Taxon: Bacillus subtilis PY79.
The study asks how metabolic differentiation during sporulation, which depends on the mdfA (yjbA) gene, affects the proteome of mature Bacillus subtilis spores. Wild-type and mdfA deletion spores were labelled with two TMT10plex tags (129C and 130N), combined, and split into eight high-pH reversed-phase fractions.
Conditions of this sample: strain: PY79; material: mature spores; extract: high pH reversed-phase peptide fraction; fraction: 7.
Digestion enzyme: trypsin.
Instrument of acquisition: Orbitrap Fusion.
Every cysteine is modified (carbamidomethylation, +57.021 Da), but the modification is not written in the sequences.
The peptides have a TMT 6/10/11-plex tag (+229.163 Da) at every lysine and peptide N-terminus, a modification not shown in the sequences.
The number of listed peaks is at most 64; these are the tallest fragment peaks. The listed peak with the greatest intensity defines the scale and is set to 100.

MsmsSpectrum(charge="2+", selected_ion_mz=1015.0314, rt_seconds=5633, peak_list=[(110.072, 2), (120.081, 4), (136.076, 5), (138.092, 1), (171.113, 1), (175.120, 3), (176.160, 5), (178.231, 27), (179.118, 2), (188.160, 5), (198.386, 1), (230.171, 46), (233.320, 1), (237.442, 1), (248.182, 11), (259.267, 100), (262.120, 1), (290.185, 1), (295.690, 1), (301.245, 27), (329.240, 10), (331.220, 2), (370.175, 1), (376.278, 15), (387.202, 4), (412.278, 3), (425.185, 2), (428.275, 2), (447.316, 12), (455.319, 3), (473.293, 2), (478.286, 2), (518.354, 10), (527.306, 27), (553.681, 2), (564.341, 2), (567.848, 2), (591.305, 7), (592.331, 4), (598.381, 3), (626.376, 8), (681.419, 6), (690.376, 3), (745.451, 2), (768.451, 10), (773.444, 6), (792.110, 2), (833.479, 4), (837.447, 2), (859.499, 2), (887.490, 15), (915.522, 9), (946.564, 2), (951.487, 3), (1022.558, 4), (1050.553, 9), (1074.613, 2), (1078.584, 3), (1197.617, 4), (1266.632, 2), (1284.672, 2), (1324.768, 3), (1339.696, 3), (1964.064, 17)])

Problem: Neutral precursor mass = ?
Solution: Using (m/z − 1.00728) × 2, the mass is 2028.048 Da.

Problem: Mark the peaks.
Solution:
| m/z | ion |
|---|---|
| 376.278 | y(1) |
| 447.316 | y(2) |
| 518.354 | y(3) |
| 681.419 | y(4) |
| 768.451 | y(5) |
| 915.522 | y(6) |
| 1078.584 | y(7) |
| 1339.696 | y(9) |
| 329.240 | b(1) |
| 591.305 | b(3) |
| 690.376 | b(4) |
| 837.447 | b(5) |
| 951.487 | b(6) |
| 412.278 | b(2)-CH4SO |
| 527.306 | b(3)-CH4SO |
| 626.376 | b(4)-CH4SO |
| 773.444 | b(5)-CH4SO |
| 887.490 | b(6)-CH4SO |
| 1050.553 | b(7)-CH4SO |
| 1197.617 | b(8)-CH4SO |
| 301.245 | a(1) |
| 425.185 | internal FNY |
| 120.081 | immonium F |
| 136.076 | immonium Y |
| 230.171 | tag ion |

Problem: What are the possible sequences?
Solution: VM(+15.99)DVFNYFSYAAK
Reliability: secure, 99%

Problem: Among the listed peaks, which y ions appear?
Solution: y1, y2, y3, y4, y5, y6, y7 and y9.

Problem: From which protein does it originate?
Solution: Putative ribosomal RNA large subunit methyltransferase YwbD (ywbD, P39587), residues 277 to 289.

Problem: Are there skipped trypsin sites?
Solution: Missed sites: 0.